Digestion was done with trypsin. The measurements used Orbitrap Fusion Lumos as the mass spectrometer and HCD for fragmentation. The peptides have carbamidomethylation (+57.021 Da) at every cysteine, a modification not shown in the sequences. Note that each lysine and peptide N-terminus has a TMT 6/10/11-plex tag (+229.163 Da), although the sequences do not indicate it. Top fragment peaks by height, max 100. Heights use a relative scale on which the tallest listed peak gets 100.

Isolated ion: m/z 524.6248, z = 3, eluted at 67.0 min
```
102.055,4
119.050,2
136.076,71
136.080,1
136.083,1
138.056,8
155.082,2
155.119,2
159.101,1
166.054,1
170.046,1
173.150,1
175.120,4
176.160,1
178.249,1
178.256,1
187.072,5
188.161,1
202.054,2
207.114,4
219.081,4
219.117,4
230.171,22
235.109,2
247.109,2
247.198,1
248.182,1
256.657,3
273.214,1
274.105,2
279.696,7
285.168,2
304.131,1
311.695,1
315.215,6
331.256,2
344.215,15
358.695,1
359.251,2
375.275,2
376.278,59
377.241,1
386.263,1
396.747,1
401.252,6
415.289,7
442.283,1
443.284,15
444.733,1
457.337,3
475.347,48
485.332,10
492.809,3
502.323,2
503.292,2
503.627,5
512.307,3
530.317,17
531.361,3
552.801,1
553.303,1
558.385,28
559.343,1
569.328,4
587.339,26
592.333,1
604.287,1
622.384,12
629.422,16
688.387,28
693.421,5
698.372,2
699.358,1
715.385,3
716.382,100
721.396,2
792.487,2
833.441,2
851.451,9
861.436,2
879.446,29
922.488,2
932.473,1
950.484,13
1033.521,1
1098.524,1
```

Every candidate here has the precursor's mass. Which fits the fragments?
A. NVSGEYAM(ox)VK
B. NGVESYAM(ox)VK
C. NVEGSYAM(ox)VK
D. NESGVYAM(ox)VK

A fits best. How many b and y ions match? 12 for A, 9 for B, 10 for C and 9 for D.

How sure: 0.99
Marked peaks:
- y1, 376.278
- y2, 475.347
- y3, 622.384
- y3++, 311.695
- y4, 693.421
- b1, 344.215
- b2, 443.284
- b3, 530.317
- b4, 587.339
- b5, 716.382
- b6, 879.446
- b7, 950.484
- y1-NH3, 359.251
- y2-H2O, 457.337
- y3-CH4SO, 558.385
- y3-CH4SO++, 279.696
- y4-CH4SO, 629.422
- y5-CH4SO, 792.487
- b3-H2O, 512.307
- b4-H2O, 569.328
- b5-H2O, 698.372
- b5-NH3, 699.358
- b6-H2O, 861.436
- b7-H2O, 932.473
- b8-CH4SO, 1033.521
- a2, 415.289
- a3, 502.323
- a4, 559.343
- a5, 688.387
- a6, 851.451
- a7, 922.488
- precursor-CH4SO+++, 503.292
- internal GE, 187.072
- internal YA-CO, 207.114
- internal AM(ox), 219.081
- internal YA, 235.109
- internal SGE, 274.105
- imm. E, 102.055
- imm. Y, 136.076
- intact tag, 230.171